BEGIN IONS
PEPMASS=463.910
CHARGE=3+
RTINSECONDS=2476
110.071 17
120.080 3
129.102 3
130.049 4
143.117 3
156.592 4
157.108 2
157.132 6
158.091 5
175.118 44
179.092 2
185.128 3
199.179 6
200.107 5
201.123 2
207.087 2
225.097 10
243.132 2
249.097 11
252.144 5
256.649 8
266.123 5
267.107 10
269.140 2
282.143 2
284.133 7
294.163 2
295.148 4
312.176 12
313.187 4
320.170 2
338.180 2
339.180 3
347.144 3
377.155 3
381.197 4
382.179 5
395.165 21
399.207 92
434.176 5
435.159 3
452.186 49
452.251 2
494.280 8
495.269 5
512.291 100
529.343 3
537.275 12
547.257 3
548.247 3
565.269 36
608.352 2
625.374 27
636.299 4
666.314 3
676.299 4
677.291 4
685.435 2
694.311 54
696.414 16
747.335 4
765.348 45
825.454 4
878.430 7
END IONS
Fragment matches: 512.291: y4, 399.207: y3, 694.311: b6, 452.186: b4, 765.348: b7, 175.118: y1, 565.269: b5, 625.374: y5, 395.165: b3, 110.071: imm(H), 696.414: y6, 312.176: y2, 537.275: a5, 249.097: b2-H2O, 225.097: int(SH), 267.107: b2, 256.649: y4 2+, 494.280: y4-H2O, 878.430: b8, 157.132: int(AL-CO), 434.176: b4-H2O, 266.123: int(HQ), 495.269: y4-NH3, 200.107: y3 2+, 382.179: y3-NH3, 158.091: y1-NH3, 156.592: y2 2+, 130.049: b1, 825.454: y7, 295.148: y2-NH3, 747.335: b7-H2O, 313.187: y5 2+, 381.197: y3-H2O, 677.291: b6-NH3, 676.299: b6-H2O, 548.247: b5-NH3, 377.155: b3-H2O, 547.257: b5-H2O, 666.314: a6, 185.128: int(AL), 435.159: b4-NH3, 338.180: int(LSH), 608.352: y5-NH3, 294.163: y2-H2O, 201.123: int(LS), 157.108: y1-H2O, 320.170: int(LSH-H2O), 243.132: int(LE), 207.087: int(SH-H2O)
Proposed sequence: (+42.01)-SHQGLEALLSHR
Confidence: high
Competing matches: none close
Modifications: acetylation on the N-terminus; Molecular formula: C59H96N20O19; Monoisotopic mass: 1388.7161 Da; Matched intensity: 93%; Backbone bonds with an ion: 11 of 11; Source protein: Alpha-1,4-N-acetylglucosaminyltransferase (A4GNT, Q9UNA3); Measured neutral mass: 1388.708 Da; Order not shown by the fragments: none

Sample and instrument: Sample: Homo sapiens. Digestion of the proteins employed trypsin. Tandem mass spectra were obtained by HCD.